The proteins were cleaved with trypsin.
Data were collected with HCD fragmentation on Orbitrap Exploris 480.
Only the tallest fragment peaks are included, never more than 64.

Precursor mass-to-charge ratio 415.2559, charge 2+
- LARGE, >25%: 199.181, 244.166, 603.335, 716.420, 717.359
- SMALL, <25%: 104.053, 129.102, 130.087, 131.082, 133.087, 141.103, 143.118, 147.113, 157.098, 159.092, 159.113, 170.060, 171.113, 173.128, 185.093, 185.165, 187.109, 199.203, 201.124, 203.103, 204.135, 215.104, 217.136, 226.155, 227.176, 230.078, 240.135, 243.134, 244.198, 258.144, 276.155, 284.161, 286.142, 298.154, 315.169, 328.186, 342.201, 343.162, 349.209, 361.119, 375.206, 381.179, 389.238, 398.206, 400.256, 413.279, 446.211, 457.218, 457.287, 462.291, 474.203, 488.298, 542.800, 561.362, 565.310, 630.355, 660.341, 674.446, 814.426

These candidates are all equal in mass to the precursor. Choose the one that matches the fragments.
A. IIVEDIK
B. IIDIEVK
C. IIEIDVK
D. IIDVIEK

Best fit: D
b and y ion matches: 4 for A, 6 for B, 4 for C and 8 for D.

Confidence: 0.99
Labelled peaks:
* 147.113 = y1 +K
* 276.155 = y2 +E
* 389.238 = y3 +I
* 488.298 = y4 +V
* 603.335 = y5 +D
* 716.420 = y6 +I
* 227.176 = b2 +II
* 342.201 = b3 +D
* 129.102 = y1-H2O
* 130.087 = y1-NH3
* 258.144 = y2-H2O
* 199.181 = a2
* 328.186 = int. IDV
Probable co-eluting peptide: LGGDLMPK/2 at m/z 415.73, with b2 171.113, y2 244.166, b4 343.162, y3 375.206, y6 660.341, y7 717.359